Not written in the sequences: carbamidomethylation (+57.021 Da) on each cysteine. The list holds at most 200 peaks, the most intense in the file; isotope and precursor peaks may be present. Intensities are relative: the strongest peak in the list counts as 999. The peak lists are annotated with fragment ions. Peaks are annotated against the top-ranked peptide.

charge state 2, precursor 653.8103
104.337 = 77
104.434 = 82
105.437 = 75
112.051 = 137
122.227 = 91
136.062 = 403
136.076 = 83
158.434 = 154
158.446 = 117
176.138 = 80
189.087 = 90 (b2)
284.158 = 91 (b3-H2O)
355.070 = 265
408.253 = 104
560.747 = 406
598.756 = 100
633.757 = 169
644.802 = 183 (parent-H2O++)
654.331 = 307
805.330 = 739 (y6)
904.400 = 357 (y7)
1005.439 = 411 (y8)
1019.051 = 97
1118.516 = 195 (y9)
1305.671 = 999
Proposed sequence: STLTVEEEQDR 0.90
PTMs: none
Chemical formula: C52H87N15O24
Share of listed intensity explained: 36%
Bonds covered: 4 of 10
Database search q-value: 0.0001
Protein match: PEP-dependent dihydroxyacetone kinase, phosphoryl donor subunit DhaM (dhaM, P37349)
Protein positions: 274-284
Protein's organism: Escherichia coli
Measured neutral mass: 1305.606 Da

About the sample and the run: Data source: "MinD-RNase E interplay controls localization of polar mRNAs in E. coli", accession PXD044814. The biological source of the sample is Escherichia coli. Recorded for this sample: strain: chi1488 (minicell-producing); material: minicells (cell poles); extract: anti-GFP pull-down of MS2-GFP-bound RNA, on-bead tryptic digest. Cleaved with trypsin. The mass spectrometer used for acquisition was Q Exactive Plus. Fragment peaks have been charge-reduced to 1+ wherever their charge could be determined.